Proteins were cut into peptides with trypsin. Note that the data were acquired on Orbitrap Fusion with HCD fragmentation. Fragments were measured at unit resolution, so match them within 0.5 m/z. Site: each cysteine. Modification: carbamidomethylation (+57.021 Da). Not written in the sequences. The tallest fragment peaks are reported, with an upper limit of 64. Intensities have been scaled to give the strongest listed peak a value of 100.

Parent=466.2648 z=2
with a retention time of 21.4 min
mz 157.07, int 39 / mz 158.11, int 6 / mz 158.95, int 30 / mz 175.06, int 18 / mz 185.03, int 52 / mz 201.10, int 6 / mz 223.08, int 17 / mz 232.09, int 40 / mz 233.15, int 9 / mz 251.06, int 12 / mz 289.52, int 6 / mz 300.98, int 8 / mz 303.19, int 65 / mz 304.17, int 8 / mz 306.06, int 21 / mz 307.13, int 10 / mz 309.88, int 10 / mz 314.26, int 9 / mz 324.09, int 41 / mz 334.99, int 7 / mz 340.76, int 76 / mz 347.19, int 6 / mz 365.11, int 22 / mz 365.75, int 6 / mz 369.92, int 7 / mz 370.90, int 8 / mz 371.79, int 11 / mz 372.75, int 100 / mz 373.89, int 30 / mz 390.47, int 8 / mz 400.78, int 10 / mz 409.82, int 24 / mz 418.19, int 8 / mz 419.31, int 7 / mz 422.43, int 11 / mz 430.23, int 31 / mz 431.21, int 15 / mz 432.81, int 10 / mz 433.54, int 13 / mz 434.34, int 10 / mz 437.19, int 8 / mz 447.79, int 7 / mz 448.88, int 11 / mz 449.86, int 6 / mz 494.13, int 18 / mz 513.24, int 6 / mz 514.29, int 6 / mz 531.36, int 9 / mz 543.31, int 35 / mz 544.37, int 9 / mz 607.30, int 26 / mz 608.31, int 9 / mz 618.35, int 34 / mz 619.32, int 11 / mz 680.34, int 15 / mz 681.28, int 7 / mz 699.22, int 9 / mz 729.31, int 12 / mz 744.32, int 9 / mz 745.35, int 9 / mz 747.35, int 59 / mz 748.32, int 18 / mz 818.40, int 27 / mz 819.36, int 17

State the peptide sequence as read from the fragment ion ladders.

The precursor sits at m/z 466.2648 with charge 2+, so the neutral mass is 930.515 Da.

The y ions, taken from the C-terminus, build up from water plus a proton (19.018):
y1 175.06: +156.04 = R
y2 303.19: +128.13 = K/Q
y3 418.19: +115.00 = D
y4 531.36: +113.17 = L/I
y5 618.35: +86.99 = S
y6 747.35: +129.00 = E
y7 818.40: +71.05 = A
From the last y ion up to MH+: 113.12 = L/I

b-ion series, N-terminus onward, starting at 1.007 (a proton):
b2 185.03: +184.02 = possibly A + L/I, or P + S (order not shown)
b3 314.26: +129.23 = E

Spectrum assigned to LAESLDKR (calc. 930.513 Da). Telling L from I or K from Q takes more than these masses.

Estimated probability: 0.99
Marked peaks: y1 = 175.06, y2 = 303.19, y3 = 418.19, y4 = 531.36, y5 = 618.35, y5(2+) = 309.88, y6 = 747.35, y7 = 818.40, y7(2+) = 409.82, b2 = 185.03, b3 = 314.26, y4-18 = 513.24, a2 = 157.07, y5 iso1 = 619.32, y6 iso1 = 748.32, y7 iso1 = 819.36